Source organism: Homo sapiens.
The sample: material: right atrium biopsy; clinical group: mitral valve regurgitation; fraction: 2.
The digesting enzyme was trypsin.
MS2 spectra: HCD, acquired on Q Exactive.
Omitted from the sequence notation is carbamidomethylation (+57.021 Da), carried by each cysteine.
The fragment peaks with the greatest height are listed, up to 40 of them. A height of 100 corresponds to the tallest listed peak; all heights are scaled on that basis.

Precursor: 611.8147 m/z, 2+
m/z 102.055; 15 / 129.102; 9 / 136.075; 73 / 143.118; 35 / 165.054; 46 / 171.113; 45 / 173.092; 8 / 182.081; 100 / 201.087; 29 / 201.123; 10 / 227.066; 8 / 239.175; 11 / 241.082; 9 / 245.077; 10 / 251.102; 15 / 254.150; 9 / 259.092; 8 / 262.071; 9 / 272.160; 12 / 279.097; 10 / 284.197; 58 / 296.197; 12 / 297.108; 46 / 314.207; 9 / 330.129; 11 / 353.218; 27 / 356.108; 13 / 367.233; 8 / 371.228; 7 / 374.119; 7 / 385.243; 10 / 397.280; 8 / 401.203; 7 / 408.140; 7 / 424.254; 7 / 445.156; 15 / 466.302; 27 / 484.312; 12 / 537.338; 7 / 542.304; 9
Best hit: AVLLSLAEEDY - 0.99
Calculated mass: 1221.6129 Da | Error: +1.6 ppm | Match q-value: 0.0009 | Order taken from the database: A1-V2, L6-E9
Peaks accounted for: y1 = 182.081, y2 = 297.108, b2 = 171.113, b3 = 284.197, b4 = 397.280, b5 = 484.312, y2-H2O = 279.097, y3-H2O = 408.140, b5-H2O = 466.302, a2 = 143.118, int. AE-CO = 173.092, int. AE = 201.087, int. LS = 201.123, int. ED-H2O = 227.066, int. EE-H2O = 241.082, int. ED = 245.077, int. SLA-H2O = 254.150, int. EE = 259.092, int. SLA = 272.160, int. LLS-H2O = 296.197, int. LLS = 314.207, int. AEE = 330.129, int. EED-H2O = 356.108, int. EED = 374.119, int. LSLA = 385.243, int. SLAE = 401.203, int. AEED = 445.156, immonium E = 102.055, immonium Y = 136.075